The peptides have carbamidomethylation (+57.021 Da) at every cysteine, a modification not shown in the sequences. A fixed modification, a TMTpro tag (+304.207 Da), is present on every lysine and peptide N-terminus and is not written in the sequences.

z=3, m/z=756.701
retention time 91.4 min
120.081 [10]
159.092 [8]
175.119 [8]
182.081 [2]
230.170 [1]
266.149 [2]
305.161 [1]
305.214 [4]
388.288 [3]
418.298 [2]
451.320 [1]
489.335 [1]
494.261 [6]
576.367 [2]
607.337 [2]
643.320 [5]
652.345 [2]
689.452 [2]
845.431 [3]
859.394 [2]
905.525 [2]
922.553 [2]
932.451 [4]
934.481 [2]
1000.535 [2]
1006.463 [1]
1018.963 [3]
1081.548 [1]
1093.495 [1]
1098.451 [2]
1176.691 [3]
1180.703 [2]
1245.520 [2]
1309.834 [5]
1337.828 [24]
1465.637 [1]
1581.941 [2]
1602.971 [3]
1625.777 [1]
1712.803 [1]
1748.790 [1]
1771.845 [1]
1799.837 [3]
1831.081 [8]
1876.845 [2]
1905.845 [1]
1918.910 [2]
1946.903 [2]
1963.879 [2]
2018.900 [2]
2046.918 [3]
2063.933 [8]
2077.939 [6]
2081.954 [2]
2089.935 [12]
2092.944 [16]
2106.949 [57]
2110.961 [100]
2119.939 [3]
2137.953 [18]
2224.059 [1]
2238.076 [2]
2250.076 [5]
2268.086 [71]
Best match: no confident match

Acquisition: The biological source of the sample is Rattus norvegicus. Recorded for this sample: material: hippocampus; time: aged (70 weeks old at start); tmt mix: ethanol gavage and water gavage rats; fraction: 11. Digestion: trypsin. Recorded on Q Exactive HF.